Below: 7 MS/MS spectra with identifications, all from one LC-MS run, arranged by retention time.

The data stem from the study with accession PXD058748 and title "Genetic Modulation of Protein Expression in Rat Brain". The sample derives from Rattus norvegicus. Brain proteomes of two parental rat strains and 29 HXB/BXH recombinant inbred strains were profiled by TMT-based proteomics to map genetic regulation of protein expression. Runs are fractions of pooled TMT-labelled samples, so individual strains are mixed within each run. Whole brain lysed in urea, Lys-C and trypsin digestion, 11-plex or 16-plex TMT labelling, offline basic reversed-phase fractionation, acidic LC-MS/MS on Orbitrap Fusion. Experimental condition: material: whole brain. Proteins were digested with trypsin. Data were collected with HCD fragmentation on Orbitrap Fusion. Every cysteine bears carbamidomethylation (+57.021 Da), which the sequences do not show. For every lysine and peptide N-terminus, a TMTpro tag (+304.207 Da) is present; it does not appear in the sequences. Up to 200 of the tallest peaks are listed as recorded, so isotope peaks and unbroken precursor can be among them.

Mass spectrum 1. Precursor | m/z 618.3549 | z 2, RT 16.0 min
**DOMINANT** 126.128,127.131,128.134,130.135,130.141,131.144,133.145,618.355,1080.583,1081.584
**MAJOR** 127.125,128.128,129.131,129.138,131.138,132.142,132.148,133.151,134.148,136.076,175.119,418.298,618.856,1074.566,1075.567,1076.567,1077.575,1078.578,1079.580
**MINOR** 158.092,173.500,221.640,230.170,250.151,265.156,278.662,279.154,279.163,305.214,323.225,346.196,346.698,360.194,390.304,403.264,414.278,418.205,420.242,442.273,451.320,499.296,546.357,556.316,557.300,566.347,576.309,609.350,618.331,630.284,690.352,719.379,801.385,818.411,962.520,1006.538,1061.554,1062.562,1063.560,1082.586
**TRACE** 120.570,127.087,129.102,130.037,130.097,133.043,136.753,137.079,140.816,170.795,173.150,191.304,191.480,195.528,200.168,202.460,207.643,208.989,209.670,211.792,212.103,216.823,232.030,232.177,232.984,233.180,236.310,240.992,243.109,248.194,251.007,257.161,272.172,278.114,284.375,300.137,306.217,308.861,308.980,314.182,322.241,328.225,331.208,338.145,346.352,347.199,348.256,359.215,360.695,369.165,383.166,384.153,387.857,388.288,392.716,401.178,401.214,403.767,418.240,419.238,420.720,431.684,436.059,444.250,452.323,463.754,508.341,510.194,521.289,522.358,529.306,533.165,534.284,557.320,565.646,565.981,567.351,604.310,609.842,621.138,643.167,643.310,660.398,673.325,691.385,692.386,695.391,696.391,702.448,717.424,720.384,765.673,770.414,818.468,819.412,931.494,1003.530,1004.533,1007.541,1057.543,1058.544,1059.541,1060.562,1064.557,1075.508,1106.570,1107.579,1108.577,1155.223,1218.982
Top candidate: IQNGTSGVR
Probability correct: 99%
Theoretical neutral mass: 1234.6954 Da
Error: -0.2 ppm
Explained intensity: 56%
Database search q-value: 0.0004
Protein match: Heterogeneous nuclear ribonucleoprotein H2 (Hnrnph2, Q6AY09)
Measured neutral mass: 1234.695 Da
Matched peaks:
618.355  p++
126.128  tag reporter
131.144  tag reporter
128.134  tag reporter
133.145  tag reporter
130.141  tag reporter
127.131  tag reporter
130.135  tag reporter
129.131  tag reporter
131.138  tag reporter
129.138  tag reporter
132.148  tag reporter
127.125  tag reporter
128.128  tag reporter
134.148  tag reporter
618.856  p++ isotope
133.151  tag reporter
175.119  y1+
132.142  tag reporter
418.298  b1+
305.214  tag ion
818.411  y8+
390.304  a1+
158.092  y1-NH3+
546.357  b2+
609.350  p-H2O++
576.309  y6+
690.352  y7+
962.520  b7+
801.385  y8-NH3+
673.325  y7-NH3+
401.214  y4-NH3+
418.240  y4+
609.842  p-NH3++
314.182  y3-NH3+
717.424  b4+
401.178  int. QNGT
331.208  y3+
819.412  y8+ isotope
818.468  b5+
306.217  tag ion isotope
257.161  y2-NH3+
660.398  b3+

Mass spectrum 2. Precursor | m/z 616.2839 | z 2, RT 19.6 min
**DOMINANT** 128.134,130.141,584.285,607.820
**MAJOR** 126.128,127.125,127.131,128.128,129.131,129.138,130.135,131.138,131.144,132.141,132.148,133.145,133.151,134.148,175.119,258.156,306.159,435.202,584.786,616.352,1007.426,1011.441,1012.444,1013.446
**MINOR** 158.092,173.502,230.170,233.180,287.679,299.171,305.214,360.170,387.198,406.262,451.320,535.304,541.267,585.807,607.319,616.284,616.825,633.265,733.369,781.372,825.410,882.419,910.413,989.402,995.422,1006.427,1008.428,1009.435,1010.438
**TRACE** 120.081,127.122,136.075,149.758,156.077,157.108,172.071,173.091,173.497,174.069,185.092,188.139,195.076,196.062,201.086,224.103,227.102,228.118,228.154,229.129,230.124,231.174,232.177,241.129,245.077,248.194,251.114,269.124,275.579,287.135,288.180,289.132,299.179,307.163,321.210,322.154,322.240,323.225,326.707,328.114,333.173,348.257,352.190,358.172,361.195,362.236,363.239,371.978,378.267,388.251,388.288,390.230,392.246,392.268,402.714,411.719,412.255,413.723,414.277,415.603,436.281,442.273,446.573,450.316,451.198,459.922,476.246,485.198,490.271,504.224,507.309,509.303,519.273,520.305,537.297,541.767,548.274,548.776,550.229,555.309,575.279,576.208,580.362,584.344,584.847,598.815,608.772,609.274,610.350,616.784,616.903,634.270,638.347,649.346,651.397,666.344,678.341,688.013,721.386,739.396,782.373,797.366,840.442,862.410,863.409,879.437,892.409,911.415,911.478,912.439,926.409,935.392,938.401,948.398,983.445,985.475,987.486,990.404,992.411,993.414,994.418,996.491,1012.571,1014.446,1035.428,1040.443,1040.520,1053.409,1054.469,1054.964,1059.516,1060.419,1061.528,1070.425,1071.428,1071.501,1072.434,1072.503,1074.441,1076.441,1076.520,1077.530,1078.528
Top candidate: TEMDEM[Oxidation]R
Probability correct: 85%
Theoretical neutral mass: 1230.5545 Da
Error: -1.0 ppm
Explained intensity: 58%
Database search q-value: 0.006
Protein match: MTCL family member 3 (Mtcl3, A0ABK0L8H3)
Measured neutral mass: 1230.553 Da
Matched peaks:
584.285  p-CH4SO++
128.134  tag reporter
130.141  tag reporter
131.144  tag reporter
128.128  tag reporter
126.128  tag reporter
133.145  tag reporter
127.125  tag reporter
132.141  tag reporter
130.135  tag reporter
127.131  tag reporter
132.148  tag reporter
175.119  y1+
129.138  tag reporter
131.138  tag reporter
134.148  tag reporter
133.151  tag reporter
129.131  tag reporter
584.786  p-CH4SO++ isotope
258.156  y2-CH4SO+
387.198  y3-CH4SO+
781.372  b4+
616.284  p++
305.214  tag ion
158.092  y1-NH3+
535.304  b2+
633.265  y5-CH4SO+
406.262  b1+
910.413  b5+
882.419  a5+
666.344  b3+
638.347  a3+
507.309  a2+
451.198  y3+
616.784  p++ isotope
782.373  b4+ isotope
322.154  y2+
911.415  b5+ isotope
157.108  y1-H2O+
634.270  y5-CH4SO+ isotope
127.122  tag reporter
378.267  a1+
892.409  b5-H2O+

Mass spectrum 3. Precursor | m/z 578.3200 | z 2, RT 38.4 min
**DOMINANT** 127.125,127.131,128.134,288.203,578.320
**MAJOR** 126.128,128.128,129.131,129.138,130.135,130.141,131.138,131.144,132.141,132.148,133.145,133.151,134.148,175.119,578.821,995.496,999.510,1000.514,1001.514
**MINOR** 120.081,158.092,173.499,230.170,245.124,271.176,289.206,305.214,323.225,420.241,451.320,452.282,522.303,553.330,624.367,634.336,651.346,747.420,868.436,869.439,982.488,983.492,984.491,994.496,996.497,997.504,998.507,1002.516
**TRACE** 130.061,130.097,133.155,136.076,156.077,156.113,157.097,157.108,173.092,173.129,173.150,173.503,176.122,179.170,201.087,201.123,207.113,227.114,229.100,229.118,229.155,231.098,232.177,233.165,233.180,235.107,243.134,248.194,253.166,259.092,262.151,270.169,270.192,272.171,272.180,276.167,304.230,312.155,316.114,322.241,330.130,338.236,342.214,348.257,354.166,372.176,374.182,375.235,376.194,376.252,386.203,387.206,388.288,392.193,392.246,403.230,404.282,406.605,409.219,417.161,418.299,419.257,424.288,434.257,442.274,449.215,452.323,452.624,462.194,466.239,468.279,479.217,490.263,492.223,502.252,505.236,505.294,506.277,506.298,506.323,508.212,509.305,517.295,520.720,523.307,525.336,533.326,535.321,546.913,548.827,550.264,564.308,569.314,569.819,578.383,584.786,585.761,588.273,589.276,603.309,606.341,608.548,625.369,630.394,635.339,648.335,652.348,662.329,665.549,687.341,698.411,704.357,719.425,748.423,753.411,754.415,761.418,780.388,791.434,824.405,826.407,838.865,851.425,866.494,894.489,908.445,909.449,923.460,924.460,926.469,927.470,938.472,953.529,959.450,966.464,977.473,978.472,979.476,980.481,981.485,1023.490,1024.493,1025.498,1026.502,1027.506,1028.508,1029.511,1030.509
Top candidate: AEELFSR
Probability correct: 85%
Other candidates: AEEIFSR - 15%
These differ only by I and L, which have the same mass.
Theoretical neutral mass: 1154.6256 Da
Error: -0.2 ppm
Explained intensity: 62%
Measured neutral mass: 1154.625 Da
Matched peaks under the best match:
127.131  tag reporter
578.320  p++
128.134  tag reporter
127.125  tag reporter
129.131  tag reporter
126.128  tag reporter
128.128  tag reporter
133.145  tag reporter
130.141  tag reporter
129.138  tag reporter
131.144  tag reporter
175.119  y1+
130.135  tag reporter
133.151  tag reporter
132.148  tag reporter
134.148  tag reporter
132.141  tag reporter
131.138  tag reporter
578.821  p++ isotope
634.336  b3+
747.420  b4+
522.303  y4+
120.081  immonium F
158.092  y1-NH3+
305.214  tag ion
651.346  y5+
245.124  y2-NH3+
505.294  b2+
262.151  y2+
376.252  b1+
392.193  y3-NH3+
372.176  int. EEL
635.339  b3+ isotope
409.219  y3+
894.489  b5+
523.307  y4+ isotope
780.388  y6+
569.314  p-H2O++
606.341  a3+
354.166  int. EEL-H2O
348.257  a1+
652.348  y5+ isotope
866.494  a5+
176.122  y1+ isotope
157.108  y1-H2O+
748.423  b4+ isotope
719.425  a4+
133.155  tag reporter
569.819  p-H2O++ isotope
506.298  b2+ isotope

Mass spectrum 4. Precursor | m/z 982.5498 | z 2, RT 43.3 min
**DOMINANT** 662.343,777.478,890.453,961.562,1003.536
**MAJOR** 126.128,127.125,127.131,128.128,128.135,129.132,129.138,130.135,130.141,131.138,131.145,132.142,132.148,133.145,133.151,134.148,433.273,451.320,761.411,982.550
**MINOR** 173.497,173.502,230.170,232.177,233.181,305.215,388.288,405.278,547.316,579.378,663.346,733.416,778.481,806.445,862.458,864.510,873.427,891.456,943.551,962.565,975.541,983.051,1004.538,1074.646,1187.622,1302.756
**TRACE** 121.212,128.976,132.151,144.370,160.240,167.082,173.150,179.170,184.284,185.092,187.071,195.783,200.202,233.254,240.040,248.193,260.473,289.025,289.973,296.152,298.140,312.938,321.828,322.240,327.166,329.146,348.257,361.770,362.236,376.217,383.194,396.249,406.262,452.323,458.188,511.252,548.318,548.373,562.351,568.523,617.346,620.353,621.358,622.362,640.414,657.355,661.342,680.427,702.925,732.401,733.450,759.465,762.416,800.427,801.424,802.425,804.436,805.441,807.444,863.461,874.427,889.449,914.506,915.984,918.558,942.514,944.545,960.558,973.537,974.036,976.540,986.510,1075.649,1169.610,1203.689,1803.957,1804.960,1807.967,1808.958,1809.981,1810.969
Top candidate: QNDVEIPSPTQK
Probability correct: 99%
Theoretical neutral mass: 1963.0872 Da
Error: -1.1 ppm
Explained intensity: 88%
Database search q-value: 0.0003
Measured neutral mass: 1963.085 Da
Matched peaks:
890.453  b5+
961.562  y6+
777.478  y4+
1003.536  b6+
662.343  b3+
129.138  tag reporter
128.135  tag reporter
126.128  tag reporter
127.131  tag reporter
133.145  tag reporter
127.125  tag reporter
132.148  tag reporter
133.151  tag reporter
130.135  tag reporter
131.145  tag reporter
130.141  tag reporter
131.138  tag reporter
134.148  tag reporter
451.320  y1+
128.128  tag reporter
132.142  tag reporter
129.132  tag reporter
761.411  b4+
433.273  b1+
982.550  p++
962.565  y6+ isotope
891.456  b5+ isotope
305.215  tag ion
579.378  y2+
983.051  p++ isotope
1074.646  y7+
862.458  a5+
1004.538  b6+ isotope
975.541  a6+
864.510  y5+
778.481  y4+ isotope
943.551  y6-H2O+
547.316  b2+
663.346  b3+ isotope
1187.622  b8+
1302.756  y9+
405.278  a1+
873.427  b5-NH3+
733.416  a4+
1203.689  y8+
974.036  p-NH3++
680.427  y3+
548.318  b2+ isotope
1075.649  y7+ isotope
458.188  int. NDVE
863.461  a5+ isotope
562.351  y2-NH3+
762.416  b4+ isotope
759.465  y4-H2O+
511.252  int. PSPTQ
327.166  int. PTQ
452.323  y1+ isotope
976.540  a6+ isotope
986.510  b6-NH3+
874.427  b5-NH3+ isotope
973.537  p-H2O++
1169.610  b8-H2O+
329.146  int. NDV
185.092  int. PS
132.151  tag reporter
383.194  int. PSPT
167.082  int. PS-H2O

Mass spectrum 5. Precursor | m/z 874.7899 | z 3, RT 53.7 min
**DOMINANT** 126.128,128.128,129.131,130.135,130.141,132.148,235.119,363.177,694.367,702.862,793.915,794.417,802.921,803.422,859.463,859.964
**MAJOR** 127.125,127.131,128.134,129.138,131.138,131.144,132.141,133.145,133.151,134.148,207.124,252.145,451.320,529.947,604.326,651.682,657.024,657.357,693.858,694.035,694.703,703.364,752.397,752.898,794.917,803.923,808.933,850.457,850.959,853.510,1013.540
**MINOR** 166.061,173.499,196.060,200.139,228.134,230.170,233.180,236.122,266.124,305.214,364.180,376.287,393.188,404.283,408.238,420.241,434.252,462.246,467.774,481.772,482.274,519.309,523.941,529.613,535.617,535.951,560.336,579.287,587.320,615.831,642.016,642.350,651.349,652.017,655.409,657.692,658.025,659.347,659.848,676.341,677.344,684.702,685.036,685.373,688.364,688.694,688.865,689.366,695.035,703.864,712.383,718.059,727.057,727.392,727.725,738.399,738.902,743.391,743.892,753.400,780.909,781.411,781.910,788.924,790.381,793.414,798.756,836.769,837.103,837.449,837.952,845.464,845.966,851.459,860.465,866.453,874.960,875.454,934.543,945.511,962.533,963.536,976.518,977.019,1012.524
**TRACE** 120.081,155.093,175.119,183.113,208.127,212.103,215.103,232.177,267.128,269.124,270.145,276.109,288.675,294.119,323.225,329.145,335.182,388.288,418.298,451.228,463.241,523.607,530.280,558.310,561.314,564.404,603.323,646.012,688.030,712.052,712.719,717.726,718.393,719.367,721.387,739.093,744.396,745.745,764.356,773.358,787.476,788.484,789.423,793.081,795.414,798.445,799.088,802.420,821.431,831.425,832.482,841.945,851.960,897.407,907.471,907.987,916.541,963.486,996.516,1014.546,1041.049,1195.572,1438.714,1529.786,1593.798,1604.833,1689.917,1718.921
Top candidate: DRPAAFPNGSSVTLPHQVVDNP
Probability correct: 99%
Theoretical neutral mass: 2621.3523 Da
Error: -1.7 ppm
Explained intensity: 59%
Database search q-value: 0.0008
Protein match: Adenylate cyclase type 3 (Adcy3, P21932)
Measured neutral mass: 2621.348 Da
Matched peaks:
803.422  b13++ isotope
802.921  b13++
794.417  b13-H2O++ isotope
793.915  b13-H2O++
859.964  b14++ isotope
130.135  tag reporter
128.128  tag reporter
859.463  b14++
132.148  tag reporter
129.131  tag reporter
130.141  tag reporter
363.177  int. PHQ
702.862  b11++
126.128  tag reporter
133.151  tag reporter
133.145  tag reporter
134.148  tag reporter
131.138  tag reporter
131.144  tag reporter
752.898  b12++ isotope
850.457  b14-H2O++
850.959  b14-H2O++ isotope
752.397  b12++
132.141  tag reporter
127.125  tag reporter
703.364  b11++ isotope
127.131  tag reporter
129.138  tag reporter
803.923  b13++ 2nd isotope
128.134  tag reporter
794.917  b13-H2O++ 2nd isotope
693.858  b11-H2O++
659.347  b10++
860.465  b14++ 2nd isotope
462.246  int. PHQV
743.391  b12-H2O++
851.459  b14-H2O++ 2nd isotope
305.214  tag ion
659.848  b10++ isotope
743.892  b12-H2O++ isotope
962.533  b6+
481.772  b6++
676.341  int. PHQVVD
587.320  b8++
976.518  b16++
615.831  b9++
420.241  b1+
977.019  b16++ isotope
945.511  b6-NH3+
364.180  int. PHQ isotope
408.238  b5++
703.864  b11++ 2nd isotope
753.400  b12++ 2nd isotope
790.381  y7-H2O+
482.274  b6++ isotope
963.536  b6+ isotope
677.344  int. PHQVVD isotope
934.543  a6+
212.103  y2-H2O+
120.081  immonium F
329.145  int. VDN
561.314  int. PHQVV
269.124  int. PNG
907.987  b15++
288.675  b2++
795.414  b13-H2O++ 3rd isotope
798.445  b5-NH3+
1604.833  b13+
744.396  b12-H2O++ 2nd isotope
851.960  b14-H2O++ 3rd isotope

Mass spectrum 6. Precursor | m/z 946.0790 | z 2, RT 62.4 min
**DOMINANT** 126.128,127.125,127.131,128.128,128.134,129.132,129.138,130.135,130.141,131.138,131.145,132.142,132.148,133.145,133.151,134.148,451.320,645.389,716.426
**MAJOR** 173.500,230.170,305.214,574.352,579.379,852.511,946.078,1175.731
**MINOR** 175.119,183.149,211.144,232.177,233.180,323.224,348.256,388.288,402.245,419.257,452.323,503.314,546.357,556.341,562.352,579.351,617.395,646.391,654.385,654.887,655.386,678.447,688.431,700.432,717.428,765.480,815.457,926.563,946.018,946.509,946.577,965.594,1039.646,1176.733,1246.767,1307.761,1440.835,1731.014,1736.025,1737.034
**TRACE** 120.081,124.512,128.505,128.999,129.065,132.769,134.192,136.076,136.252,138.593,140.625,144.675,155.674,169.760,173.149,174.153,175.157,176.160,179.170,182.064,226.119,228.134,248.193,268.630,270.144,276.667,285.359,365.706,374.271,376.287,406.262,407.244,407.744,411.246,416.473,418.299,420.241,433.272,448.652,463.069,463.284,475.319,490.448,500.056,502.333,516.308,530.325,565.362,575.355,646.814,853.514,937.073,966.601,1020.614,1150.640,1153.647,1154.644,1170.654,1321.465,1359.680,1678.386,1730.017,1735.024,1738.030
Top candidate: PTAAAPIISSVQK
Probability correct: 99%
Theoretical neutral mass: 1890.1435 Da
Error: -0.1 ppm
Explained intensity: 81%
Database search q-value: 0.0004
Protein match: FIG4 phosphoinositide 5-phosphatase (Fig4, A6KTC8)
Measured neutral mass: 1890.143 Da
Matched peaks:
128.134  tag reporter
127.131  tag reporter
128.128  tag reporter
716.426  b5+
126.128  tag reporter
645.389  b4+
129.138  tag reporter
133.145  tag reporter
127.125  tag reporter
130.141  tag reporter
131.145  tag reporter
132.142  tag reporter
133.151  tag reporter
129.132  tag reporter
451.320  y1+
130.135  tag reporter
132.148  tag reporter
131.138  tag reporter
134.148  tag reporter
574.352  b3+
305.214  tag ion
946.078  p++
1175.731  y8+
579.379  y2+
852.511  y5+
926.563  b7+
503.314  b2+
946.577  p++ isotope
765.480  y4+
965.594  y6+
646.391  b4+ isotope
1176.733  y8+ isotope
678.447  y3+
617.395  a4+
556.341  b3-H2O+
1039.646  b8+
546.357  a3+
211.144  int. PI
1246.767  y9+
562.352  y2-NH3+
1440.835  b12+
717.428  b5+ isotope
452.323  y1+ isotope
183.149  int. PI-CO
688.431  a5+
475.319  a2+
575.355  b3+ isotope
966.601  y6+ isotope
937.073  p-H2O++
853.514  y5+ isotope
374.271  a1+
228.134  int. VQ

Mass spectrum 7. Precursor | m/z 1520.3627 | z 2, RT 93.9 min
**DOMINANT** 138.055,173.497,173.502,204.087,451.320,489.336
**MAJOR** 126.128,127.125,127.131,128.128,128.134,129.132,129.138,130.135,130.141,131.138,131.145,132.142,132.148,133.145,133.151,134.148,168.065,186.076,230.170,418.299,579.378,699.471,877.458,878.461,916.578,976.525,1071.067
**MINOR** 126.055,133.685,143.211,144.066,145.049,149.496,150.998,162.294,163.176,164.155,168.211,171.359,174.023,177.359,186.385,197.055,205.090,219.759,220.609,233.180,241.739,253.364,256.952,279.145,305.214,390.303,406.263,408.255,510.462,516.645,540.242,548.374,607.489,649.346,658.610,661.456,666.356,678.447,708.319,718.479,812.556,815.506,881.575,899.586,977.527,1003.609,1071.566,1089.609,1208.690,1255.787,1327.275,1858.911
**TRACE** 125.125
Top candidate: LAPLLSPPSPDVDSTLESPTGPLK
Probability correct: 90%
Theoretical neutral mass: 3038.7037 Da
Error: +2.4 ppm
Explained intensity: 50%
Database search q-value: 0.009
Protein match: Inner nuclear membrane protein Man1 (Lemd3, A0A8I6GK62)
Measured neutral mass: 3038.711 Da
Matched peaks:
489.336  b2+
451.320  y1+
129.138  tag reporter
418.299  b1+
131.145  tag reporter
129.132  tag reporter
133.145  tag reporter
132.148  tag reporter
128.134  tag reporter
130.135  tag reporter
133.151  tag reporter
134.148  tag reporter
127.125  tag reporter
126.128  tag reporter
127.131  tag reporter
130.141  tag reporter
916.578  y6+
128.128  tag reporter
131.138  tag reporter
699.471  b4+
132.142  tag reporter
1071.067  y18++
390.303  a1+
899.586  b6+
812.556  b5+
305.214  tag ion
718.479  y4+
661.456  y3+
1071.566  y18++ isotope
881.575  b6-H2O+
1003.609  y7+